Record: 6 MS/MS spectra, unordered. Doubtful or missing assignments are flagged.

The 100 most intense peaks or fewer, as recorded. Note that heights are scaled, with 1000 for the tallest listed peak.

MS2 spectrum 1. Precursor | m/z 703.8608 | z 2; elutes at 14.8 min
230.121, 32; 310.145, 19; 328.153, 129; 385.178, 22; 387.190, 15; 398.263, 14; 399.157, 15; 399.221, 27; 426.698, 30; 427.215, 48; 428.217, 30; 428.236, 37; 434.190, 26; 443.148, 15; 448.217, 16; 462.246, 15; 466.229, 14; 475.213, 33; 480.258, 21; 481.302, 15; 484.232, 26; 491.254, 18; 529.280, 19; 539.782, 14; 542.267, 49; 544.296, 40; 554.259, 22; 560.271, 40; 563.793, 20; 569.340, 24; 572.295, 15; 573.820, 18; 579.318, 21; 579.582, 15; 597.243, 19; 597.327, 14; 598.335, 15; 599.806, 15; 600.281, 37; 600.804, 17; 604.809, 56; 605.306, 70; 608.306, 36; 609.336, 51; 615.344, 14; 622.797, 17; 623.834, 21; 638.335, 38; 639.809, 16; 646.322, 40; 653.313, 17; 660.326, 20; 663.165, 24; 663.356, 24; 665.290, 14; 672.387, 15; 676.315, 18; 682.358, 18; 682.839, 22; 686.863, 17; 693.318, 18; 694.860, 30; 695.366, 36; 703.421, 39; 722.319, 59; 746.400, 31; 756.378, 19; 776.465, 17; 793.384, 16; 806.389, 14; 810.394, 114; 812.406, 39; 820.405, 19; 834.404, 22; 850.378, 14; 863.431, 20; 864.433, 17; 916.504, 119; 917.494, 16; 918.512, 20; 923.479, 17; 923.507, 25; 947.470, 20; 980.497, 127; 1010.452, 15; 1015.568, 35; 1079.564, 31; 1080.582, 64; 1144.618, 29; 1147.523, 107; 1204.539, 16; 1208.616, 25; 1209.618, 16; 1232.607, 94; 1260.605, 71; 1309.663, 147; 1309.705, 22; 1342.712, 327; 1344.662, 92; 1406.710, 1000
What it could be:
- PTEVGLHEM(+15.99)HIK, 0.99
Chemical formula: C61H99N17O19S
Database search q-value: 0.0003
Peak identities: 544.30 y4; 810.39 y6; 923.48 y7; 462.25 y7(2+); 980.50 y8; 1079.56 y9; 1208.62 y10; 604.81 y10(2+); 1309.66 y11; 328.15 b3; 427.22 b4; 484.23 b5; 597.33 b6; 863.43 b8; 1010.45 b9; 1147.52 b10; 1260.61 b11; 609.34 y5-CH4SO; 746.40 y6-CH4SO; 916.50 y8-CH4SO; 1015.57 y9-CH4SO; 1144.62 y10-CH4SO; 646.32 y11-H2O(2+); 310.15 b3-H2O; 466.23 b5-H2O; 579.32 b6-H2O; 1232.61 a11; 694.86 parent-H2O(2+); 1406.71 parent; 387.19 internal TEVG; 428.22 b4 M+1; 605.31 y10(2+) M+1; 695.37 parent-H2O(2+) M+1; 864.43 b8 M+1; 1209.62 y10 M+1

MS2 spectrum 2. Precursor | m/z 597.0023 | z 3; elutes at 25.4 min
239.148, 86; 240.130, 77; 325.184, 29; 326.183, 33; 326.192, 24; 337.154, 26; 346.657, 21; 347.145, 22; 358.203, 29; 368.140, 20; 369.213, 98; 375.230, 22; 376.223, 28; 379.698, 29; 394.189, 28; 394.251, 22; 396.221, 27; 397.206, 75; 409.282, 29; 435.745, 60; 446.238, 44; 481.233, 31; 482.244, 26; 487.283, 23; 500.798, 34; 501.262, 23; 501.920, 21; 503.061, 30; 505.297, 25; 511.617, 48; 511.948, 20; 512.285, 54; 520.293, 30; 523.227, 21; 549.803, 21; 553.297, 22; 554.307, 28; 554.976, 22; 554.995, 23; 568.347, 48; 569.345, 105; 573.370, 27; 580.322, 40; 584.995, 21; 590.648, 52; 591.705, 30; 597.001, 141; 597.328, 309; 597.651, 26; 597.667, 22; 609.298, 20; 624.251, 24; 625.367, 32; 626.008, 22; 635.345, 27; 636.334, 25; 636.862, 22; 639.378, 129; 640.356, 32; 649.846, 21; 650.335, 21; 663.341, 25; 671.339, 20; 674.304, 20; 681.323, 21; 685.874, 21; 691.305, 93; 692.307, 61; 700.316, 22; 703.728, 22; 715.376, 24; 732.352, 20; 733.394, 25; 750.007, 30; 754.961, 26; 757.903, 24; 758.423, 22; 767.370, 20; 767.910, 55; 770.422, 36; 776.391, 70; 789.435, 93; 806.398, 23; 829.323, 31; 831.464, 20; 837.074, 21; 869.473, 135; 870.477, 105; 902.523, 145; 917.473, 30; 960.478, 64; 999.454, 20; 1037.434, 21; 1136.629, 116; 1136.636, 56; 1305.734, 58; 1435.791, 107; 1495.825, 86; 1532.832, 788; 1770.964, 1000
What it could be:
- QKPEGLPHITDVVLDK, 0.99
Chemical formula: C80H133N21O25
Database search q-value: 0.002
Peak identities: 375.23 y3; 573.37 y5; 789.44 y7; 902.52 y8; 520.29 y9(2+); 1136.63 y10; 625.37 y11(2+); 1435.79 y13; 1532.83 y14; 511.62 y14(3+); 358.20 y3-NH3; 757.90 y14-H2O(2+); 758.42 y14-NH3(2+); 239.15 b2-H2O; 240.13 b2-NH3; 635.35 b6-H2O; 636.33 b6-NH3; 733.39 b7-NH3; 869.47 b8-H2O; 649.85 b12-NH3(2+); 597.00 parent(3+); 397.21 internal PEGL; 511.95 y14(3+) M+1; 870.48 b8-H2O M+1

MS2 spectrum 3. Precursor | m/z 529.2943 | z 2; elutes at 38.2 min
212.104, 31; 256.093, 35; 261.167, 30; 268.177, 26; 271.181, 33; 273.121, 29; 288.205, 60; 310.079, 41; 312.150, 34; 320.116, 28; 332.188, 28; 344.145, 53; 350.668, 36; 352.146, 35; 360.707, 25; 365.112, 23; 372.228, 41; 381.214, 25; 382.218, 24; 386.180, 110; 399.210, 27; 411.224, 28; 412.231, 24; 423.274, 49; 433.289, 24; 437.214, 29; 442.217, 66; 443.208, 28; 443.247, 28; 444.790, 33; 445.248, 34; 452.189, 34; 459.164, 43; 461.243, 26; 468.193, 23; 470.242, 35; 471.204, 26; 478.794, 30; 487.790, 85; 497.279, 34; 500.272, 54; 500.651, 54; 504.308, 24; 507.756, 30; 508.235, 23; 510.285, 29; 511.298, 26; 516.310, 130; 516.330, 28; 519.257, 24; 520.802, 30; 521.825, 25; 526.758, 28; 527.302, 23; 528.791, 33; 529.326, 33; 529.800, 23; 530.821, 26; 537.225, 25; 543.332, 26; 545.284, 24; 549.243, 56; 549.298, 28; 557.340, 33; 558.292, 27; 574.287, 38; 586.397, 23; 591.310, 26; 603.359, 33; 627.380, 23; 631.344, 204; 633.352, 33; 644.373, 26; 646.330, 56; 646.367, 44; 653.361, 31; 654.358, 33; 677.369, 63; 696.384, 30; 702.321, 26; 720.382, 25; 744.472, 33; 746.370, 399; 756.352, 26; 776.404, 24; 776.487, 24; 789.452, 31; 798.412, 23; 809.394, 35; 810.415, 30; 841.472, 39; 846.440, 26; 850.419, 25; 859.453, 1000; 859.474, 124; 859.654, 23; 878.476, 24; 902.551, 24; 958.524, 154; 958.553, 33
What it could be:
- VVLDDVELR, 0.99
Chemical formula: C46H80N12O16
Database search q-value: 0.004
Peak identities: 288.21 y2; 516.31 y4; 631.34 y5; 746.37 y6; 859.45 y7; 958.52 y8; 271.18 y2-NH3; 344.15 internal LDD

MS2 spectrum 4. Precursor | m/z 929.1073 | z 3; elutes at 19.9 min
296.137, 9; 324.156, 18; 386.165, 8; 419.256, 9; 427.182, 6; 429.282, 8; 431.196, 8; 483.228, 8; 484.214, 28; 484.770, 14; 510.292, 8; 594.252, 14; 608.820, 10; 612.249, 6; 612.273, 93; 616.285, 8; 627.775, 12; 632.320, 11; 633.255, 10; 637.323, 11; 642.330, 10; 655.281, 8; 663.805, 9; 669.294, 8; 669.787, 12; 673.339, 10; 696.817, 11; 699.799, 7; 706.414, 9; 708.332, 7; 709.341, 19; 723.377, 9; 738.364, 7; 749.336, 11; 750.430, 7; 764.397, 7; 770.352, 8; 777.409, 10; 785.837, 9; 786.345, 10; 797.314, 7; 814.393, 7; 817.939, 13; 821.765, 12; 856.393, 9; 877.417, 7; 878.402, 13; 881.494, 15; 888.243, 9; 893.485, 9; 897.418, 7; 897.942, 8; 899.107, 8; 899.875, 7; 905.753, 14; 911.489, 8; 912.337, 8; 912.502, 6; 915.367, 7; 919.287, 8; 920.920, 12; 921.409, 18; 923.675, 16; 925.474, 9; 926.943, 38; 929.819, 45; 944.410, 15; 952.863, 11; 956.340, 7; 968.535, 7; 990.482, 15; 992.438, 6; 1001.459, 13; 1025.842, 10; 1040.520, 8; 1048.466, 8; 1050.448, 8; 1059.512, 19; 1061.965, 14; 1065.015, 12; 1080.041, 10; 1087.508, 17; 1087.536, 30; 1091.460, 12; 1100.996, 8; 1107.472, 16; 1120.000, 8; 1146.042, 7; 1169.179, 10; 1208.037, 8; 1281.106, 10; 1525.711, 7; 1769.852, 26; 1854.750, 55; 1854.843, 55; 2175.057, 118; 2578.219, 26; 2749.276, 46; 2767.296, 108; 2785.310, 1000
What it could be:
- AHSSTQPPEFDSGVETFSVH(+57.02)TDKPK, 0.20
- AHSSTQPPEFDSGVETFSVHTDK(+57.02)PK, 0.10
These differ only in where the modification sits.
Peak identities for the first candidate: 881.49 y7; 968.54 y8; 484.77 y8(2+); 608.82 y10(2+); 673.34 y11(2+); 990.48 y17(2+); 1087.54 y19(2+); 296.14 b3; 484.21 b5; 612.27 b6; 709.34 b7; 764.40 y6-H2O; 594.25 b6-H2O; 944.41 b18-NH3(2+); 2785.31 parent

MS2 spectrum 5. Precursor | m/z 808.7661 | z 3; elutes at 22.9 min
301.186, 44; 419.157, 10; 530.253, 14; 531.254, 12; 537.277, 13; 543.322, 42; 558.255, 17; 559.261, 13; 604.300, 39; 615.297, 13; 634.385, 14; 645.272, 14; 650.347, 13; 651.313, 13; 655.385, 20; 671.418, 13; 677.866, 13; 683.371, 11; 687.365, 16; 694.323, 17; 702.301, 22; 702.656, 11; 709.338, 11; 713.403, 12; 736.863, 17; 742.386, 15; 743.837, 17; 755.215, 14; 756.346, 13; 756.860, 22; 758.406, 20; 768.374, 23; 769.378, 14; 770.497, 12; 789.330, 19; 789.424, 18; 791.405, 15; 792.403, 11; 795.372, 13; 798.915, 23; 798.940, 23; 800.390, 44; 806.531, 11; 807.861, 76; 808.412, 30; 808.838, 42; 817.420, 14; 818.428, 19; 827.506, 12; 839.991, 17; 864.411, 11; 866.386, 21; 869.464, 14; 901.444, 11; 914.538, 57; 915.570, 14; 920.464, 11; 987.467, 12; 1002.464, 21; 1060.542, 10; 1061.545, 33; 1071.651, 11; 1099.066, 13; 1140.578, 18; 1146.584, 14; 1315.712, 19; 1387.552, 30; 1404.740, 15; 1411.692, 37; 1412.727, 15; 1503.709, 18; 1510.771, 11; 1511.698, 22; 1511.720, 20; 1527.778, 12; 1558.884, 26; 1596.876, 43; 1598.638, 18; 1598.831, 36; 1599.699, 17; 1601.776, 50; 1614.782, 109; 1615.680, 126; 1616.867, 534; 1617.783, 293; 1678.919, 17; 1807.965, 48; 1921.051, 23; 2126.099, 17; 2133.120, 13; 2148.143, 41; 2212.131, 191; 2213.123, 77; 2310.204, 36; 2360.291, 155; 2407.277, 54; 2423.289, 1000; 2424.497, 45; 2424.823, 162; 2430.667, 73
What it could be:
- IVSGM(+15.99)LEHETIQGVSGVKPTGLR, 0.90
Chemical formula: C104H178N30O34S
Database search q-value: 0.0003
Peak identities: 543.32 y5; 671.42 y6; 770.50 y7; 827.51 y8; 914.54 y9; 1678.92 y16; 1807.97 y17; 1921.05 y18; 2212.13 y21; 1411.69 b13; 1510.77 b14; 2148.14 y21-CH4SO; 1060.54 b21-NH3(2+); 2213.12 y21 M+1

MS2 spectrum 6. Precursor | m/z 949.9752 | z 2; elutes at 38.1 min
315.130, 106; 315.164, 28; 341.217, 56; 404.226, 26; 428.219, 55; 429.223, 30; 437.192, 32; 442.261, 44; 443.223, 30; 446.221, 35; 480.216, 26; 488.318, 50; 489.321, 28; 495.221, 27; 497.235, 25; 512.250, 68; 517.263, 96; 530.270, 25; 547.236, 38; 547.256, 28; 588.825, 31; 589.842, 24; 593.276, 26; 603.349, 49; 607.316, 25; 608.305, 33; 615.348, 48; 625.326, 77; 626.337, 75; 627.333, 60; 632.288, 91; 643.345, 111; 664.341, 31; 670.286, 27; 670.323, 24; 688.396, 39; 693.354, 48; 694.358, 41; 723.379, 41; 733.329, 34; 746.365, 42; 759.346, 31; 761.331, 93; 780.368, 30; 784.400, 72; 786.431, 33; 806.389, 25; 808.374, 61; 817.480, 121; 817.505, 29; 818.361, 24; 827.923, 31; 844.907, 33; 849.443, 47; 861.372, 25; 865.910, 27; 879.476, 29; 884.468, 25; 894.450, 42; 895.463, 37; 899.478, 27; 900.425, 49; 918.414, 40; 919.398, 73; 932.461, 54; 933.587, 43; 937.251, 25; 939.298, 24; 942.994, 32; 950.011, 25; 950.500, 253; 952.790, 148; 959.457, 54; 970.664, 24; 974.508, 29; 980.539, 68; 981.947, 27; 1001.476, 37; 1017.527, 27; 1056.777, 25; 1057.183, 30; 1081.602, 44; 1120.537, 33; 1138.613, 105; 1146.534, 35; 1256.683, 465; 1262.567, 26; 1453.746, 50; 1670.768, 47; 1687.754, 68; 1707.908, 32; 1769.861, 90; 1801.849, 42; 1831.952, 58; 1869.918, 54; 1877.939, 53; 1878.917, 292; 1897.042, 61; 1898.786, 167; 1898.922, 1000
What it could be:
- (+57.02)-TSSIADEGTYTLDSILR, 0.75
Peak identities: 488.32 y4; 603.35 y5; 817.48 y7; 980.54 y8; 1081.60 y9; 1138.61 y10; 1453.75 y13; 446.22 b4; 517.26 b5; 632.29 b6; 761.33 b7; 818.36 b8; 919.40 b9; 625.33 y11-H2O(2+); 315.13 b3-H2O; 428.22 b4-H2O; 429.22 b4-H2O M+1; 489.32 y4 M+1

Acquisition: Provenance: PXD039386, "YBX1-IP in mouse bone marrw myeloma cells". In terms of species, the sample is from Mus musculus. Experimental condition: material: bone marrow myeloma cells; treatment: immunoprecipitation with anti-YBX1 antibody; extract: YBX1 immunoprecipitate, in-gel trypsin digest. The proteins had been digested by trypsin. The spectra come from Q Exactive HF, and fragmentation was by CID.